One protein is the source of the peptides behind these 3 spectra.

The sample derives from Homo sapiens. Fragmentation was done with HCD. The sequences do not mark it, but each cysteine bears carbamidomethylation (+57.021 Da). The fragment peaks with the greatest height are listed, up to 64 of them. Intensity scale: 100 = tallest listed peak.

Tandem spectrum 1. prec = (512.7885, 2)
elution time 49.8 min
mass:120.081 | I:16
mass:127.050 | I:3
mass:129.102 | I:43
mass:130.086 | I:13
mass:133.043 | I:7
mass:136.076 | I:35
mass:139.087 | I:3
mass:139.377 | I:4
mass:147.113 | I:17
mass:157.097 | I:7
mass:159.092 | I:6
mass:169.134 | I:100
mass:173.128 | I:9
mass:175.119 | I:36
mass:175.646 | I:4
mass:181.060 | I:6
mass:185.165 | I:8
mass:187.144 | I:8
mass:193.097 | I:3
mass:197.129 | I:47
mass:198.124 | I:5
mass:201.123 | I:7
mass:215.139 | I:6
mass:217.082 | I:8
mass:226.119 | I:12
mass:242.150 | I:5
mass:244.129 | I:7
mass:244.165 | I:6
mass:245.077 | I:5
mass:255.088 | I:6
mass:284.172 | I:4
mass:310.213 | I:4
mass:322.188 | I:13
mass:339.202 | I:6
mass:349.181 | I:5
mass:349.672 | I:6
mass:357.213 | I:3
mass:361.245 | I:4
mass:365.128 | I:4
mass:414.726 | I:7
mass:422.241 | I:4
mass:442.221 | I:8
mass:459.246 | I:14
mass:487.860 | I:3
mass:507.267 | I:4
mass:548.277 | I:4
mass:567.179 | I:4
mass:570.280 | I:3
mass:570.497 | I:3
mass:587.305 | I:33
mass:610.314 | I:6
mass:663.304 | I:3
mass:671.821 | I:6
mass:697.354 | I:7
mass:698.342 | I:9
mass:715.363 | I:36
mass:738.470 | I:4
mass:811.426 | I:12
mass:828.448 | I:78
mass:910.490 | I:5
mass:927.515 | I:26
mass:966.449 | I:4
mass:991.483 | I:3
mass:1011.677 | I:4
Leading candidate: PVLQQHFR [99%]
Identified fragments:
mass:120.081 | I:16 | assignment:F immonium
mass:127.050 | I:3 | assignment:n/a
mass:129.102 | I:43 | assignment:n/a
mass:130.086 | I:13 | assignment:n/a
mass:133.043 | I:7 | assignment:n/a
mass:136.076 | I:35 | assignment:n/a
mass:139.087 | I:3 | assignment:n/a
mass:139.377 | I:4 | assignment:n/a
mass:147.113 | I:17 | assignment:n/a
mass:157.097 | I:7 | assignment:n/a
mass:159.092 | I:6 | assignment:n/a
mass:169.134 | I:100 | assignment:a2
mass:173.128 | I:9 | assignment:n/a
mass:175.119 | I:36 | assignment:y1
mass:175.646 | I:4 | assignment:n/a
mass:181.060 | I:6 | assignment:n/a
mass:185.165 | I:8 | assignment:n/a
mass:187.144 | I:8 | assignment:n/a
mass:193.097 | I:3 | assignment:n/a
mass:197.129 | I:47 | assignment:b2
mass:198.124 | I:5 | assignment:n/a
mass:201.123 | I:7 | assignment:n/a
mass:215.139 | I:6 | assignment:n/a
mass:217.082 | I:8 | assignment:n/a
mass:226.119 | I:12 | assignment:n/a
mass:242.150 | I:5 | assignment:internal LQ
mass:244.129 | I:7 | assignment:n/a
mass:244.165 | I:6 | assignment:n/a
mass:245.077 | I:5 | assignment:n/a
mass:255.088 | I:6 | assignment:n/a
mass:284.172 | I:4 | assignment:n/a
mass:310.213 | I:4 | assignment:b3
mass:322.188 | I:13 | assignment:y2
mass:339.202 | I:6 | assignment:n/a
mass:349.181 | I:5 | assignment:n/a
mass:349.672 | I:6 | assignment:y5-NH3 2+
mass:357.213 | I:3 | assignment:n/a
mass:361.245 | I:4 | assignment:n/a
mass:365.128 | I:4 | assignment:n/a
mass:414.726 | I:7 | assignment:y6 2+
mass:422.241 | I:4 | assignment:n/a
mass:442.221 | I:8 | assignment:y3-NH3
mass:459.246 | I:14 | assignment:y3
mass:487.860 | I:3 | assignment:n/a
mass:507.267 | I:4 | assignment:internal LQQH
mass:548.277 | I:4 | assignment:n/a
mass:567.179 | I:4 | assignment:n/a
mass:570.280 | I:3 | assignment:y4-NH3
mass:570.497 | I:3 | assignment:n/a
mass:587.305 | I:33 | assignment:y4
mass:610.314 | I:6 | assignment:n/a
mass:663.304 | I:3 | assignment:n/a
mass:671.821 | I:6 | assignment:n/a
mass:697.354 | I:7 | assignment:n/a
mass:698.342 | I:9 | assignment:y5-NH3
mass:715.363 | I:36 | assignment:y5
mass:738.470 | I:4 | assignment:n/a
mass:811.426 | I:12 | assignment:y6-NH3
mass:828.448 | I:78 | assignment:y6
mass:910.490 | I:5 | assignment:y7-NH3
mass:927.515 | I:26 | assignment:y7
mass:966.449 | I:4 | assignment:n/a
mass:991.483 | I:3 | assignment:n/a
mass:1011.677 | I:4 | assignment:n/a

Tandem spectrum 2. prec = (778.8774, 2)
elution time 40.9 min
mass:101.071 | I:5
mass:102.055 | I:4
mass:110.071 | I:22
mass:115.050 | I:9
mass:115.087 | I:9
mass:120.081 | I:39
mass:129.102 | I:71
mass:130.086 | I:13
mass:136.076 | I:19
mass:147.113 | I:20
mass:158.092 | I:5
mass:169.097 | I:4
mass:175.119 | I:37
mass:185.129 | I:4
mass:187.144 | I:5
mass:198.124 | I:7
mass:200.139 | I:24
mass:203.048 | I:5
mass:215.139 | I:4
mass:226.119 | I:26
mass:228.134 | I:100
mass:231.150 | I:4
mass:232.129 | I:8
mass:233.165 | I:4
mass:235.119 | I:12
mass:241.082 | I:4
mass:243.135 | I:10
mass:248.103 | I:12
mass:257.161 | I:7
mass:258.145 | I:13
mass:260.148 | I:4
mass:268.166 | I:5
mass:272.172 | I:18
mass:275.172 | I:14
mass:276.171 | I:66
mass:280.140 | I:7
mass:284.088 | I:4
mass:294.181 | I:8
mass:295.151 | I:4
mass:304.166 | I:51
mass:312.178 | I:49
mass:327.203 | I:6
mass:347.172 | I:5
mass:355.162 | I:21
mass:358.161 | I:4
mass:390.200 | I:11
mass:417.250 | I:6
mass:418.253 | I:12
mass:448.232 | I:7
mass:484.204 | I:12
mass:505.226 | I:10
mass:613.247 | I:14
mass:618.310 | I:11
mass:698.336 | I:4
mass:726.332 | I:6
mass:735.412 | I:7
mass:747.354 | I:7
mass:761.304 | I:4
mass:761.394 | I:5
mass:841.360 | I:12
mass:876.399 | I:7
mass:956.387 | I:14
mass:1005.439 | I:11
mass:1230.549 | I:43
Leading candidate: (carb)-ALVPQEEELDDQK [99%]
Identified fragments:
mass:101.071 | I:5 | assignment:Q immonium
mass:102.055 | I:4 | assignment:E immonium
mass:110.071 | I:22 | assignment:n/a
mass:115.050 | I:9 | assignment:b1
mass:115.087 | I:9 | assignment:n/a
mass:120.081 | I:39 | assignment:n/a
mass:129.102 | I:71 | assignment:y1-H2O
mass:130.086 | I:13 | assignment:y1-NH3
mass:136.076 | I:19 | assignment:n/a
mass:147.113 | I:20 | assignment:y1
mass:158.092 | I:5 | assignment:n/a
mass:169.097 | I:4 | assignment:n/a
mass:175.119 | I:37 | assignment:n/a
mass:185.129 | I:4 | assignment:n/a
mass:187.144 | I:5 | assignment:n/a
mass:198.124 | I:7 | assignment:n/a
mass:200.139 | I:24 | assignment:a2
mass:203.048 | I:5 | assignment:n/a
mass:215.139 | I:4 | assignment:n/a
mass:226.119 | I:26 | assignment:n/a
mass:228.134 | I:100 | assignment:b2
mass:231.150 | I:4 | assignment:n/a
mass:232.129 | I:8 | assignment:n/a
mass:233.165 | I:4 | assignment:n/a
mass:235.119 | I:12 | assignment:n/a
mass:241.082 | I:4 | assignment:n/a
mass:243.135 | I:10 | assignment:n/a
mass:248.103 | I:12 | assignment:n/a
mass:257.161 | I:7 | assignment:y2-H2O
mass:258.145 | I:13 | assignment:y2-NH3
mass:260.148 | I:4 | assignment:n/a
mass:268.166 | I:5 | assignment:n/a
mass:272.172 | I:18 | assignment:n/a
mass:275.172 | I:14 | assignment:y2
mass:276.171 | I:66 | assignment:n/a
mass:280.140 | I:7 | assignment:n/a
mass:284.088 | I:4 | assignment:n/a
mass:294.181 | I:8 | assignment:n/a
mass:295.151 | I:4 | assignment:n/a
mass:304.166 | I:51 | assignment:n/a
mass:312.178 | I:49 | assignment:n/a
mass:327.203 | I:6 | assignment:b3
mass:347.172 | I:5 | assignment:n/a
mass:355.162 | I:21 | assignment:internal PQE
mass:358.161 | I:4 | assignment:internal ELD
mass:390.200 | I:11 | assignment:y3
mass:417.250 | I:6 | assignment:n/a
mass:418.253 | I:12 | assignment:n/a
mass:448.232 | I:7 | assignment:n/a
mass:484.204 | I:12 | assignment:internal PQEE
mass:505.226 | I:10 | assignment:y4
mass:613.247 | I:14 | assignment:internal PQEEE
mass:618.310 | I:11 | assignment:y5
mass:698.336 | I:4 | assignment:n/a
mass:726.332 | I:6 | assignment:internal PQEEEL
mass:735.412 | I:7 | assignment:n/a
mass:747.354 | I:7 | assignment:y6
mass:761.304 | I:4 | assignment:n/a
mass:761.394 | I:5 | assignment:n/a
mass:841.360 | I:12 | assignment:n/a
mass:876.399 | I:7 | assignment:y7
mass:956.387 | I:14 | assignment:n/a
mass:1005.439 | I:11 | assignment:y8
mass:1230.549 | I:43 | assignment:y10

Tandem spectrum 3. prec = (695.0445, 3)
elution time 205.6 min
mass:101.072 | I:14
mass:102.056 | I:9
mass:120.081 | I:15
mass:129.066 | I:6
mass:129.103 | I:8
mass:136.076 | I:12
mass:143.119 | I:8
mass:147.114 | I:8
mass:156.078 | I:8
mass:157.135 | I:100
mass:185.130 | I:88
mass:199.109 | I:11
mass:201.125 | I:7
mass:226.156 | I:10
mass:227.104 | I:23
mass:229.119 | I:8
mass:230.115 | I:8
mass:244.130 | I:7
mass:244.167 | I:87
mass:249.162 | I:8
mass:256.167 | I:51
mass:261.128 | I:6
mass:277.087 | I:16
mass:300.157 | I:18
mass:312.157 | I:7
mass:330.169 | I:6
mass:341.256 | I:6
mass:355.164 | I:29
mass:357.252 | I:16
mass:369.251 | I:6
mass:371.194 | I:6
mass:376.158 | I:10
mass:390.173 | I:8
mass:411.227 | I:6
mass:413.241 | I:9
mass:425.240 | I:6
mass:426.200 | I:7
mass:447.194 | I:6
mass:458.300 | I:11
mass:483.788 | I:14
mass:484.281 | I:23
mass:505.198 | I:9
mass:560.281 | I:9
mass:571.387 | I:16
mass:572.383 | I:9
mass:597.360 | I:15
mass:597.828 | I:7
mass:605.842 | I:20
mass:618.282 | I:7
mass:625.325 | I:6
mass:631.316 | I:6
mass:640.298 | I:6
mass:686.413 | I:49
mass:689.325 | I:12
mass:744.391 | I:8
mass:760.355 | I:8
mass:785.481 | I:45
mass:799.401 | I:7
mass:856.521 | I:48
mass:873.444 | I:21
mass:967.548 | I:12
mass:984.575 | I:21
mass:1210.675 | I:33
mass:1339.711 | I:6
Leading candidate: ALALDLM(ox)EPEQAVDLTLPK [99%]
Identified fragments:
mass:101.072 | I:14 | assignment:Q immonium
mass:102.056 | I:9 | assignment:E immonium
mass:120.081 | I:15 | assignment:n/a
mass:129.066 | I:6 | assignment:n/a
mass:129.103 | I:8 | assignment:y1-H2O
mass:136.076 | I:12 | assignment:n/a
mass:143.119 | I:8 | assignment:n/a
mass:147.114 | I:8 | assignment:y1
mass:156.078 | I:8 | assignment:n/a
mass:157.135 | I:100 | assignment:a2
mass:185.130 | I:88 | assignment:b2
mass:199.109 | I:11 | assignment:internal EP-CO
mass:201.125 | I:7 | assignment:internal LD-CO
mass:226.156 | I:10 | assignment:y2-H2O
mass:227.104 | I:23 | assignment:internal EP
mass:229.119 | I:8 | assignment:internal LD
mass:230.115 | I:8 | assignment:n/a
mass:244.130 | I:7 | assignment:n/a
mass:244.167 | I:87 | assignment:y2
mass:249.162 | I:8 | assignment:n/a
mass:256.167 | I:51 | assignment:b3
mass:261.128 | I:6 | assignment:internal LM(ox)
mass:277.087 | I:16 | assignment:internal M(ox)E
mass:300.157 | I:18 | assignment:internal ALD
mass:312.157 | I:7 | assignment:internal DLT-H2O
mass:330.169 | I:6 | assignment:internal DLT
mass:341.256 | I:6 | assignment:a4
mass:355.164 | I:29 | assignment:internal PEQ
mass:357.252 | I:16 | assignment:y3
mass:369.251 | I:6 | assignment:b4
mass:371.194 | I:6 | assignment:n/a
mass:376.158 | I:10 | assignment:internal DLM(ox)
mass:390.173 | I:8 | assignment:internal LM(ox)E
mass:411.227 | I:6 | assignment:n/a
mass:413.241 | I:9 | assignment:internal LALD
mass:425.240 | I:6 | assignment:n/a
mass:426.200 | I:7 | assignment:internal PEQA
mass:447.194 | I:6 | assignment:n/a
mass:458.300 | I:11 | assignment:y4
mass:483.788 | I:14 | assignment:y9-H2O 2+
mass:484.281 | I:23 | assignment:b5
mass:505.198 | I:9 | assignment:internal DLM(ox)E
mass:560.281 | I:9 | assignment:n/a
mass:571.387 | I:16 | assignment:y5
mass:572.383 | I:9 | assignment:n/a
mass:597.360 | I:15 | assignment:b6
mass:597.828 | I:7 | assignment:n/a
mass:605.842 | I:20 | assignment:y11 2+
mass:618.282 | I:7 | assignment:n/a
mass:625.325 | I:6 | assignment:n/a
mass:631.316 | I:6 | assignment:n/a
mass:640.298 | I:6 | assignment:internal PEQAVD
mass:686.413 | I:49 | assignment:y6
mass:689.325 | I:12 | assignment:n/a
mass:744.391 | I:8 | assignment:n/a
mass:760.355 | I:8 | assignment:n/a
mass:785.481 | I:45 | assignment:y7
mass:799.401 | I:7 | assignment:n/a
mass:856.521 | I:48 | assignment:y8
mass:873.444 | I:21 | assignment:b8
mass:967.548 | I:12 | assignment:y9-NH3
mass:984.575 | I:21 | assignment:y9
mass:1210.675 | I:33 | assignment:y11
mass:1339.711 | I:6 | assignment:y12

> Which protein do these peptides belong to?
X-ray repair cross-complementing protein 6 (XRCC6, P12956).

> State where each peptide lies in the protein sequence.
ALVPQEEELDDQK (412-424), PVLQQHFR (481-488), ALALDLMEPEQAVDLTLPK (492-510).

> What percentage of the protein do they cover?
They cover 7% of the protein, 40 of its 609 residues.